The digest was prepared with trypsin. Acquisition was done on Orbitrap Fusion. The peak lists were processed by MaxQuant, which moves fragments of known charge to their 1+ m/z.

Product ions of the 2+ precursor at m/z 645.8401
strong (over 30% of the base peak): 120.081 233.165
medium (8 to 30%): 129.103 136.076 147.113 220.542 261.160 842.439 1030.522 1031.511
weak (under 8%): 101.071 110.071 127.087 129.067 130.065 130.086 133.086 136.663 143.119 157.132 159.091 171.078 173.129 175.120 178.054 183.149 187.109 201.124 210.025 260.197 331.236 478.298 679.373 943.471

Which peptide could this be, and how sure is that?
FLSTYNSFAIK
Probability: 99%

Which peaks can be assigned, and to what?
147.11 -> y1; 260.20 -> y2; 331.24 -> y3; 478.30 -> y4; 679.37 -> y6; 842.44 -> y7; 943.47 -> y8; 1030.52 -> y9; 261.16 -> b2; 129.10 -> y1-H2O; 130.09 -> y1-NH3; 233.17 -> a2; 173.13 -> int(LS-CO); 201.12 -> int(LS); 120.08 -> imm. F; 136.08 -> imm. Y